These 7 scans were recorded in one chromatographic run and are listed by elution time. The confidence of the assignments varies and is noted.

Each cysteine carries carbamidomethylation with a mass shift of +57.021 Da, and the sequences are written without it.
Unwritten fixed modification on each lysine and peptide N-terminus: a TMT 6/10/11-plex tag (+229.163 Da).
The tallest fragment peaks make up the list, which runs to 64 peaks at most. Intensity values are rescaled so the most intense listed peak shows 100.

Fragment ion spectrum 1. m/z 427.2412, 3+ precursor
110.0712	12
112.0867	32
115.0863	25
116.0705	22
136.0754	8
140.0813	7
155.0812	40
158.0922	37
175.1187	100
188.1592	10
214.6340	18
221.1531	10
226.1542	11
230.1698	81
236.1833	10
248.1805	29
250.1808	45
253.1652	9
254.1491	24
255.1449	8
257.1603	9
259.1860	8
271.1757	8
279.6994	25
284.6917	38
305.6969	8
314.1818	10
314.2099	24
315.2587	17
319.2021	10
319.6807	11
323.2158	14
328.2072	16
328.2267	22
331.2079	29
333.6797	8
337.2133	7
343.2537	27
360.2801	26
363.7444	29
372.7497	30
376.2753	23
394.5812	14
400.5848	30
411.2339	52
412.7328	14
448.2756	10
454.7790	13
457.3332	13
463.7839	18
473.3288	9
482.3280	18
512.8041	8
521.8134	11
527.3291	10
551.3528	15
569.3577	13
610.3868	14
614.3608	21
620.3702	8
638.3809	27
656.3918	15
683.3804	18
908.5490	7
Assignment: LRS(ph)SVPGVR [almost certain, 99%]
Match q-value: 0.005
Organism: Homo sapiens
Observed mass: 1278.702 Da
Peak assignments:
110.0712	12	unknown
112.0867	32	imm R-NH3
115.0863	25	unknown
116.0705	22	unknown
136.0754	8	unknown
140.0813	7	unknown
155.0812	40	unknown
158.0922	37	y1-NH3
175.1187	100	y1
188.1592	10	unknown
214.6340	18	y4²⁺
221.1531	10	unknown
226.1542	11	unknown
230.1698	81	tag ion
236.1833	10	unknown
248.1805	29	unknown
250.1808	45	b2²⁺
253.1652	9	unknown
254.1491	24	int VPG
255.1449	8	unknown
257.1603	9	y2-NH3
259.1860	8	unknown
271.1757	8	unknown
279.6994	25	unknown
284.6917	38	b3-H3PO4²⁺
305.6969	8	unknown
314.1818	10	y3-NH3
314.2099	24	unknown
315.2587	17	a1
319.2021	10	unknown
319.6807	11	unknown
323.2158	14	unknown
328.2072	16	b4-H3PO4²⁺
328.2267	22	unknown
331.2079	29	y3
333.6797	8	b3²⁺
337.2133	7	unknown
343.2537	27	b1
360.2801	26	unknown
363.7444	29	unknown
372.7497	30	unknown
376.2753	23	unknown
394.5812	14	precursor-H3PO4³⁺
400.5848	30	unknown
411.2339	52	y4-NH3
412.7328	14	unknown
448.2756	10	unknown
454.7790	13	b7-H3PO4²⁺
457.3332	13	unknown
463.7839	18	unknown
473.3288	9	unknown
482.3280	18	b2-NH3
512.8041	8	unknown
521.8134	11	unknown
527.3291	10	y5
551.3528	15	unknown
569.3577	13	unknown
610.3868	14	unknown
614.3608	21	y6
620.3702	8	unknown
638.3809	27	unknown
656.3918	15	unknown
683.3804	18	y7-H3PO4
908.5490	7	b7-H3PO4

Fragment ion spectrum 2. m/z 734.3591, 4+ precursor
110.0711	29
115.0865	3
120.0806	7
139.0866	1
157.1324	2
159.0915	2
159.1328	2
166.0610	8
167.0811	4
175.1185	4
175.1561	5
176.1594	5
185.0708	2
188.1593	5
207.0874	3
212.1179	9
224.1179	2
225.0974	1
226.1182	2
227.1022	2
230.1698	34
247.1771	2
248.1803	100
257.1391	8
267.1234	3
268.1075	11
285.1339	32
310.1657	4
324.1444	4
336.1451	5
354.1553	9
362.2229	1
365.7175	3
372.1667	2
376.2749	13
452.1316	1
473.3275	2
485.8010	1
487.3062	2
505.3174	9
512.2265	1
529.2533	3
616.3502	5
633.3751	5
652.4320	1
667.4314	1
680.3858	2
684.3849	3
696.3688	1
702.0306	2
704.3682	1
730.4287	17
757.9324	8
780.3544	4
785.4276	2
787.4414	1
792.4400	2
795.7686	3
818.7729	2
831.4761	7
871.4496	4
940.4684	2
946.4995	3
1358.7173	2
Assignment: FHS(ph)PSTTWS(ph)PNKDTPQEK [about even, 50%]; or FHSPST(ph)TWS(ph)PNKDTPQEK [less likely, 15%]; or FHSPS(ph)TTWS(ph)PNKDTPQEK [less likely, 10%]; or FHSPSTT(ph)WS(ph)PNKDTPQEK [less likely, 10%]
The doubt is over which residue is modified.
Organism: Homo sapiens
Observed mass: 2933.407 Da
Peak assignments, assuming the first:
110.0711	29	imm H
115.0865	3	unknown
120.0806	7	imm F
139.0866	1	unknown
157.1324	2	unknown
159.0915	2	imm W
159.1328	2	unknown
166.0610	8	unknown
167.0811	4	unknown
175.1185	4	unknown
175.1561	5	unknown
176.1594	5	unknown
185.0708	2	unknown
188.1593	5	unknown
207.0874	3	unknown
212.1179	9	unknown
224.1179	2	unknown
225.0974	1	unknown
226.1182	2	unknown
227.1022	2	unknown
230.1698	34	tag ion
247.1771	2	unknown
248.1803	100	unknown
257.1391	8	unknown
267.1234	3	unknown
268.1075	11	unknown
285.1339	32	unknown
310.1657	4	unknown
324.1444	4	unknown
336.1451	5	unknown
354.1553	9	unknown
362.2229	1	unknown
365.7175	3	y4²⁺
372.1667	2	unknown
376.2749	13	y1
452.1316	1	unknown
473.3275	2	unknown
485.8010	1	unknown
487.3062	2	y2-H2O
505.3174	9	y2
512.2265	1	unknown
529.2533	3	unknown
616.3502	5	y3-NH3
633.3751	5	y3
652.4320	1	unknown
667.4314	1	unknown
680.3858	2	unknown
684.3849	3	int PNKD
696.3688	1	unknown
702.0306	2	unknown
704.3682	1	unknown
730.4287	17	y4
757.9324	8	y9²⁺
780.3544	4	unknown
785.4276	2	unknown
787.4414	1	unknown
792.4400	2	y10-H3PO4²⁺
795.7686	3	unknown
818.7729	2	unknown
831.4761	7	y5
871.4496	4	unknown
940.4684	2	unknown
946.4995	3	y6
1358.7173	2	unknown

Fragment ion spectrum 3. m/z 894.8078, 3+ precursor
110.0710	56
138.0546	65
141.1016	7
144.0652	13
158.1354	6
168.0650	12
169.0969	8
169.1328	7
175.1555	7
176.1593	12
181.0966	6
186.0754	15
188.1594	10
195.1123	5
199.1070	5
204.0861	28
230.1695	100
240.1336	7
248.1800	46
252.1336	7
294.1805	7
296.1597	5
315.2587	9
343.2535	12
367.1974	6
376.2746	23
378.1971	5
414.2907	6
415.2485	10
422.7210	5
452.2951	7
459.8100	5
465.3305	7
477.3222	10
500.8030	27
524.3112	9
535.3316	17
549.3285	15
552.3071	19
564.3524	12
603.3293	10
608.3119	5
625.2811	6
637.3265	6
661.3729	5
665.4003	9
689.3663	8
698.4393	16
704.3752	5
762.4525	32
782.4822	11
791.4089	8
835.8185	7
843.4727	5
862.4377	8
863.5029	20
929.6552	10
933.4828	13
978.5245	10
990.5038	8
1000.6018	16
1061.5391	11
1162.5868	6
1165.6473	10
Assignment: IACKS(ph)PPPESVDTPTSTK [almost certain, 99%]
Organism: Homo sapiens
Observed mass: 2681.402 Da
Peak assignments:
110.0710	56	unknown
138.0546	65	unknown
141.1016	7	unknown
144.0652	13	unknown
158.1354	6	unknown
168.0650	12	unknown
169.0969	8	unknown
169.1328	7	unknown
175.1555	7	unknown
176.1593	12	unknown
181.0966	6	unknown
186.0754	15	unknown
188.1594	10	unknown
195.1123	5	unknown
199.1070	5	unknown
204.0861	28	unknown
230.1695	100	tag ion
240.1336	7	unknown
248.1800	46	unknown
252.1336	7	unknown
294.1805	7	unknown
296.1597	5	unknown
315.2587	9	a1
343.2535	12	b1
367.1974	6	unknown
376.2746	23	y1
378.1971	5	unknown
414.2907	6	b2
415.2485	10	unknown
422.7210	5	unknown
452.2951	7	unknown
459.8100	5	unknown
465.3305	7	unknown
477.3222	10	y2
500.8030	27	b5-H3PO4²⁺
524.3112	9	unknown
535.3316	17	unknown
549.3285	15	b6-H3PO4²⁺
552.3071	19	unknown
564.3524	12	y3
603.3293	10	unknown
608.3119	5	unknown
625.2811	6	int PPESVD
637.3265	6	unknown
661.3729	5	unknown
665.4003	9	y4
689.3663	8	unknown
698.4393	16	unknown
704.3752	5	unknown
762.4525	32	y5
782.4822	11	unknown
791.4089	8	unknown
835.8185	7	unknown
843.4727	5	unknown
862.4377	8	unknown
863.5029	20	y6
929.6552	10	unknown
933.4828	13	unknown
978.5245	10	y7
990.5038	8	unknown
1000.6018	16	b5-H3PO4
1061.5391	11	unknown
1162.5868	6	unknown
1165.6473	10	unknown

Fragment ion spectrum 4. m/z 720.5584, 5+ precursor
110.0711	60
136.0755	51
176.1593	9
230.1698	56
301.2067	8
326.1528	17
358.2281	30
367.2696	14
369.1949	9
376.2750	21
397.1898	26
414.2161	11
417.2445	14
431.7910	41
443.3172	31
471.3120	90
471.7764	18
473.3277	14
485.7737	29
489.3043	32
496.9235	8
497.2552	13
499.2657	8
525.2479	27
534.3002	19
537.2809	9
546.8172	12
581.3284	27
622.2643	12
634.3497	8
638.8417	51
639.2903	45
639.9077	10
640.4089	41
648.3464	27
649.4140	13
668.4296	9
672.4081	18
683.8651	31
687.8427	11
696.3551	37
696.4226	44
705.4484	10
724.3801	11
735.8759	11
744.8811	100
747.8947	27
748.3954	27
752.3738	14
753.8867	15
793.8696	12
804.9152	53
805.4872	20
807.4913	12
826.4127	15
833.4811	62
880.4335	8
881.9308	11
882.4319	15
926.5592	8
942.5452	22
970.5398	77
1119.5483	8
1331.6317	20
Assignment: AGIPQHHPPMAQNLQYPDDS(ph)DDEKK [almost certain, 99%]
Organism: Homo sapiens
Observed mass: 3597.756 Da
Peak assignments:
110.0711	60	imm H
136.0755	51	imm Y
176.1593	9	unknown
230.1698	56	tag ion
301.2067	8	b1
326.1528	17	int PPM
358.2281	30	b2
367.2696	14	y2²⁺
369.1949	9	unknown
376.2750	21	y1
397.1898	26	int PPMA
414.2161	11	unknown
417.2445	14	b6²⁺
431.7910	41	y3²⁺
443.3172	31	a3
471.3120	90	b3
471.7764	18	unknown
473.3277	14	unknown
485.7737	29	b7²⁺
489.3043	32	y4²⁺
496.9235	8	unknown
497.2552	13	unknown
499.2657	8	unknown
525.2479	27	int PPMAQ
534.3002	19	b8²⁺
537.2809	9	unknown
546.8172	12	y5²⁺
581.3284	27	y6-H3PO4²⁺
622.2643	12	unknown
634.3497	8	unknown
638.8417	51	y7-H3PO4²⁺
639.2903	45	int PPMAQN
639.9077	10	unknown
640.4089	41	unknown
648.3464	27	b10²⁺
649.4140	13	unknown
668.4296	9	a5
672.4081	18	unknown
683.8651	31	b11²⁺
687.8427	11	unknown
696.3551	37	y8-H3PO4²⁺
696.4226	44	b5
705.4484	10	unknown
724.3801	11	unknown
735.8759	11	unknown
744.8811	100	y9-H3PO4²⁺
747.8947	27	b12²⁺
748.3954	27	b12²⁺ iso1
752.3738	14	unknown
753.8867	15	unknown
793.8696	12	y9²⁺
804.9152	53	b13²⁺
805.4872	20	a6
807.4913	12	unknown
826.4127	15	y10-H3PO4²⁺
833.4811	62	b6
880.4335	8	unknown
881.9308	11	unknown
882.4319	15	unknown
926.5592	8	unknown
942.5452	22	a7
970.5398	77	b7
1119.5483	8	unknown
1331.6317	20	unknown

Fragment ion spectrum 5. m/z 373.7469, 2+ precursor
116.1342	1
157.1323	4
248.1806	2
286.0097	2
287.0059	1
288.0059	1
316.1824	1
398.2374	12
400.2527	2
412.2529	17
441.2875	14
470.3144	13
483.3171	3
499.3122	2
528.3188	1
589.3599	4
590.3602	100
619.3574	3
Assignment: unassigned
Observed mass: 745.479 Da

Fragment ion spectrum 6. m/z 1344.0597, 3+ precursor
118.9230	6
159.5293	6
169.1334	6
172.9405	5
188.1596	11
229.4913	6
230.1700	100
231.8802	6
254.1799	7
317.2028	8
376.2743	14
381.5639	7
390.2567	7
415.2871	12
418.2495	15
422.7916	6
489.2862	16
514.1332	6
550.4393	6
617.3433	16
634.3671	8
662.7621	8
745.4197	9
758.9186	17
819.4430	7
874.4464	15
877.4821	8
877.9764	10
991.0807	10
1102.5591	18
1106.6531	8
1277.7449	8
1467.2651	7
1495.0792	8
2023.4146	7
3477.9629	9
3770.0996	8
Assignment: STAQQELDGKPAS(ph)PTPVIVASHTANKEEK [more likely than not, 75%]; or STAQQELDGKPASPT(ph)PVIVASHTANKEEK [less likely, 15%]
The doubt is over which residue is modified.
Organism: Homo sapiens
Observed mass: 4029.157 Da
Peak assignments, assuming the first:
118.9230	6	unknown
159.5293	6	unknown
169.1334	6	unknown
172.9405	5	unknown
188.1596	11	unknown
229.4913	6	unknown
230.1700	100	tag ion
231.8802	6	unknown
254.1799	7	unknown
317.2028	8	b1
376.2743	14	y1
381.5639	7	unknown
390.2567	7	a2
415.2871	12	unknown
418.2495	15	b2
422.7916	6	unknown
489.2862	16	b3
514.1332	6	unknown
550.4393	6	unknown
617.3433	16	b4
634.3671	8	y3
662.7621	8	unknown
745.4197	9	unknown
758.9186	17	b10²⁺
819.4430	7	unknown
874.4464	15	b6
877.4821	8	b13-H3PO4²⁺
877.9764	10	b13-H3PO4²⁺ iso1
991.0807	10	y14²⁺
1102.5591	18	b8
1106.6531	8	unknown
1277.7449	8	y7
1467.2651	7	unknown
1495.0792	8	unknown
2023.4146	7	unknown
3477.9629	9	unknown
3770.0996	8	unknown

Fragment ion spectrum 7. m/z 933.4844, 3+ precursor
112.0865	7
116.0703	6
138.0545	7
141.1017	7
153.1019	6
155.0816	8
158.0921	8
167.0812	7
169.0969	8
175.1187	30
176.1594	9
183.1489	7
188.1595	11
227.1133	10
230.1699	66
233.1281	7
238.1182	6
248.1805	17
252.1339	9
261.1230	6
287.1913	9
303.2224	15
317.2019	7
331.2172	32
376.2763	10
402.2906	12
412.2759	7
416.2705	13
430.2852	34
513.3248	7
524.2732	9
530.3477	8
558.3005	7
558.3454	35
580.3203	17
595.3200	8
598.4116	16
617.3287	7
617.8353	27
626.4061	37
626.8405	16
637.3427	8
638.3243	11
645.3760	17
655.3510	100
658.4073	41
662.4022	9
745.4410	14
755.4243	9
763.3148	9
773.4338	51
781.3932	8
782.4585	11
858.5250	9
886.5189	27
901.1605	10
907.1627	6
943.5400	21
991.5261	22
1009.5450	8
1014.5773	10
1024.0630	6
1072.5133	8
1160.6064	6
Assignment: TVQSQIGPPLTDSRPLGS(ph)PPNATR [highly likely, 90%]
Organism: Homo sapiens
Observed mass: 2797.431 Da
Peak assignments:
112.0865	7	imm R-NH3
116.0703	6	unknown
138.0545	7	unknown
141.1017	7	unknown
153.1019	6	unknown
155.0816	8	int GP
158.0921	8	y1-NH3
167.0812	7	unknown
169.0969	8	unknown
175.1187	30	y1
176.1594	9	unknown
183.1489	7	unknown
188.1595	11	unknown
227.1133	10	unknown
230.1699	66	tag ion
233.1281	7	unknown
238.1182	6	unknown
248.1805	17	unknown
252.1339	9	int GPP
261.1230	6	unknown
287.1913	9	unknown
303.2224	15	a1
317.2019	7	unknown
331.2172	32	b1
376.2763	10	unknown
402.2906	12	a2
412.2759	7	b2-H2O
416.2705	13	unknown
430.2852	34	b2
513.3248	7	unknown
524.2732	9	int PPLTD
530.3477	8	a3
558.3005	7	y5
558.3454	35	b3
580.3203	17	unknown
595.3200	8	unknown
598.4116	16	unknown
617.3287	7	unknown
617.8353	27	y12-H3PO4²⁺
626.4061	37	unknown
626.8405	16	unknown
637.3427	8	y6-H2O
638.3243	11	y6-NH3
645.3760	17	b4
655.3510	100	y6
658.4073	41	unknown
662.4022	9	unknown
745.4410	14	a5
755.4243	9	b5-H2O
763.3148	9	unknown
773.4338	51	b5
781.3932	8	y8-H3PO4
782.4585	11	unknown
858.5250	9	a6
886.5189	27	b6
901.1605	10	unknown
907.1627	6	unknown
943.5400	21	b7
991.5261	22	y10-H3PO4
1009.5450	8	unknown
1014.5773	10	unknown
1024.0630	6	unknown
1072.5133	8	unknown
1160.6064	6	b20-H2O²⁺

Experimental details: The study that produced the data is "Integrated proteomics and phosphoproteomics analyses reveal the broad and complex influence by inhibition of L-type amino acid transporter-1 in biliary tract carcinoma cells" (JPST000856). Origin (species): Homo sapiens. Conditions of this sample: strain: KKU-213; material: biliary tract cancer cells; extract: IMAC phosphopeptide enrichment. The enzyme used for digestion was trypsin. Note that the instrument was Q Exactive.